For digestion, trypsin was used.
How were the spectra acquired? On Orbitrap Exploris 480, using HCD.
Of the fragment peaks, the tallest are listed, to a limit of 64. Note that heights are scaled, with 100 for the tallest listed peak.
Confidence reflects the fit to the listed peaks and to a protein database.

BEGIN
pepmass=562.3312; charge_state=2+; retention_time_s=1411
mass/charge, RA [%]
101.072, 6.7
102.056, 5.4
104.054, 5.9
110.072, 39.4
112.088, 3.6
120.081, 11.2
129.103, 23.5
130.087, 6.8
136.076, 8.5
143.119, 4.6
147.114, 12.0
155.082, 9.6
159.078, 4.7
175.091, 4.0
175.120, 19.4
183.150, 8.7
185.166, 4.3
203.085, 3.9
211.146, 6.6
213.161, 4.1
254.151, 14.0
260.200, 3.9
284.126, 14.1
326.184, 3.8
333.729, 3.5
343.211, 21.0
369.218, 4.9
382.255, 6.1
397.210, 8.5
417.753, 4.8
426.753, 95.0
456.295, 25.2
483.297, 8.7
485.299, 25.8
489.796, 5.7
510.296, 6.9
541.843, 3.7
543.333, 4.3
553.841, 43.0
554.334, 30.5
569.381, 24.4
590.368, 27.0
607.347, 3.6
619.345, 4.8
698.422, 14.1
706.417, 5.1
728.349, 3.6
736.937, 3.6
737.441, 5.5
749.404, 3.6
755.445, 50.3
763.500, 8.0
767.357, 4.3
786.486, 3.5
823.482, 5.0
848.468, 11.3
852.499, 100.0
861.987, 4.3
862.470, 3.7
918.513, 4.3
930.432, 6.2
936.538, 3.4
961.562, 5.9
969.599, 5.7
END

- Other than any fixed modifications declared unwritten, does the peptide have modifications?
  No, none to report.

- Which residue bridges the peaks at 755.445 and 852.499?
  Observed difference: 97.054. Matching residue: proline (P). Residue mass: 97.053.

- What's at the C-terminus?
  Arginine, R.

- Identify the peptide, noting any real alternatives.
  ASLPGEILPAR [0.99]

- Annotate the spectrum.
  852.499 -> y8; 426.753 -> y8++; 755.445 -> y7; 456.295 -> y4; 569.381 -> y5; 343.211 -> y3; 175.120 -> y1; 698.422 -> y6; 284.126 -> internal-PGE; 254.151 -> b3-H2O; 155.082 -> internal-PG; 483.297 -> y9++; 183.150 -> internal-LP-CO; 397.210 -> internal-LPGE; 510.296 -> internal-PGEIL; 211.146 -> internal-LP; 737.441 -> y7-H2O; 102.056 -> immonium E; 369.218 -> b4; 159.078 -> b2; 326.184 -> y3-NH3; 607.347 -> internal-PGEILP; 112.088 -> immonium R-NH3

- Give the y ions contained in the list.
  y1, y3, y4, y5, y6, y7, y8 and y9.

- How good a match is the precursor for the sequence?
  Referenced to the computed m/z of 562.3271, the error is +7.2 ppm.

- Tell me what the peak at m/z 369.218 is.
  At m/z 369.218: b4, corresponding to the first 4 residues (ASLP), charge 1+.

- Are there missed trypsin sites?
  No site was missed.